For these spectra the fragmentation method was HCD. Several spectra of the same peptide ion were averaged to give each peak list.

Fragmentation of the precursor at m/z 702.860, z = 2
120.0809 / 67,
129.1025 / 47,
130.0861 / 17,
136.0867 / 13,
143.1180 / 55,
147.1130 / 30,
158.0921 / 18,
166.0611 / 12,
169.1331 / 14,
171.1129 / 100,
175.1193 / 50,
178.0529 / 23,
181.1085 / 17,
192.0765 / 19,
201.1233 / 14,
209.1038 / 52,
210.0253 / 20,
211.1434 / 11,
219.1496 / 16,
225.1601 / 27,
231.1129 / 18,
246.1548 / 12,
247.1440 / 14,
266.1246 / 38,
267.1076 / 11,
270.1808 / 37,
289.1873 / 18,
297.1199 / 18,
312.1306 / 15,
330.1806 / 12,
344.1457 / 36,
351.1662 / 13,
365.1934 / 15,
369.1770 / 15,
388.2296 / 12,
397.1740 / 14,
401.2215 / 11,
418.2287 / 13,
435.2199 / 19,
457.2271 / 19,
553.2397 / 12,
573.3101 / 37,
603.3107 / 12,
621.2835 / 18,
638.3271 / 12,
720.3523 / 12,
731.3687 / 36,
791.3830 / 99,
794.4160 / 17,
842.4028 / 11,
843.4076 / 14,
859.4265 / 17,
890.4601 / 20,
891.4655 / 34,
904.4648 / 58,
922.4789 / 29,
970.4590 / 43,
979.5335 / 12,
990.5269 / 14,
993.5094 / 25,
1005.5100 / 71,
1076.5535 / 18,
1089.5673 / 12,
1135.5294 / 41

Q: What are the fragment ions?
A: [(147.11, "y1 +K"), (289.19, "y3 +AA"), (418.23, "y4 +E"), (603.31, "y6 +NA"), (859.43, "y9 +QGA"), (1135.53, "y11 +FT(+27.99)"), (171.11, "b2 +VA"), (270.18, "b3 +V"), (731.37, "b7"), (129.10, "y1-18"), (130.09, "y1-17"), (201.12, "y2-17"), (842.40, "y9-17"), (970.46, "b10-17"), (143.12, "a2"), (120.08, "immonium F")]

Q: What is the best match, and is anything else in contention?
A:
#1 VAVFT(+27.99)QGANAEAAK | confident, 99%

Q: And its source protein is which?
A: Large ribosomal subunit protein uL1 (rplA, P0A7L0), residues 75 to 88.

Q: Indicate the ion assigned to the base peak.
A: m/z 171.1129 is labelled b2, which refers to the first 2 residues (VA), charge 1+.